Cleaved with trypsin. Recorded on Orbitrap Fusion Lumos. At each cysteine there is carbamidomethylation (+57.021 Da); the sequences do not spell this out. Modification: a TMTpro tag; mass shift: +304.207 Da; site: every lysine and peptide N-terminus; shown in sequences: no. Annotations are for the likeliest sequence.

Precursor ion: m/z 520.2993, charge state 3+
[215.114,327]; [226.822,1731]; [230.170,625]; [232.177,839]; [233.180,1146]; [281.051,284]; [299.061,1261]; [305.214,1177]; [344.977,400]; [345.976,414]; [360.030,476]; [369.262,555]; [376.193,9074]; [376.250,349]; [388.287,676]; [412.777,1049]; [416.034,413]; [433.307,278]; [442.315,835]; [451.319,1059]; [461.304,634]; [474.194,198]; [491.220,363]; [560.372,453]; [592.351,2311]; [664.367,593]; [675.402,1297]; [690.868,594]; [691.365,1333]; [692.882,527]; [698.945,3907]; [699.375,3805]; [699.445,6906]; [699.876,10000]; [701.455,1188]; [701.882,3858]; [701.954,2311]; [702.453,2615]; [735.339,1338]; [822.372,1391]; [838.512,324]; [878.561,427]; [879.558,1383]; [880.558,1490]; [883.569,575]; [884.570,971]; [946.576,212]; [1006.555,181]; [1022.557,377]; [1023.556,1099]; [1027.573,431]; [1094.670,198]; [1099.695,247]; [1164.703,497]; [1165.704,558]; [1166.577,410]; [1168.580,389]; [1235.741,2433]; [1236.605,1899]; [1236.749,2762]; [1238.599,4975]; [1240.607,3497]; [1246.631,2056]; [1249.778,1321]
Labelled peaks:
mz,ion
376.193,y4
592.351,b5^2+
822.372,y8
735.339,y7
305.214,cleaved tag
412.777,b2^2+
461.304,b3^2+
369.262,b1^2+
692.882,b8^2+
491.220,y5
215.114,y2-NH3
474.194,y5-NH3
Assignment: KSPFDSGGR (prob. 0.99)
Molecular formula: C56[13C]14H113N15[15N]4O20; Precursor error: +0.0 ppm; Matched intensity: 19%; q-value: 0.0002; Residues whose order the peaks leave open: S6-G8